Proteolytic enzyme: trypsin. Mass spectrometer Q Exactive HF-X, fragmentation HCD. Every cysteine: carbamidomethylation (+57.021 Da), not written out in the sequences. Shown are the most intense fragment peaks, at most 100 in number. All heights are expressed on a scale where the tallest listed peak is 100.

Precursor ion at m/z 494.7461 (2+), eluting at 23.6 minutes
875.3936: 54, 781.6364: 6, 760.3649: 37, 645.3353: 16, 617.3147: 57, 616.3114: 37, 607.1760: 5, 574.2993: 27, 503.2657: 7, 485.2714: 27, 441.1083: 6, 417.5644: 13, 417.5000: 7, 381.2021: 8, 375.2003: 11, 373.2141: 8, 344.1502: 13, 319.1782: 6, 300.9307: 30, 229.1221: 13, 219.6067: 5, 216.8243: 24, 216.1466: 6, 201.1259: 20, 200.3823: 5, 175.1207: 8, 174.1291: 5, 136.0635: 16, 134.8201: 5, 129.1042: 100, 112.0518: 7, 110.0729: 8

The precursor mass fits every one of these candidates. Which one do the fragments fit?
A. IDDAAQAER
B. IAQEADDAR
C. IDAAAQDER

Final answer: A, IDDAAQAER. Tally of matched b and y ions: 9 for A, 2 for B and 4 for C.

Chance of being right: 0.99
Peaks accounted for: y1 (175.1207) | a2 (201.1259) | b2 (229.1221) | b3 (344.1502) | y3 (375.2003) | y4 (503.2657) | y5 (574.2993) | y6 (645.3353) | y7 (760.3649) | y8 (875.3936)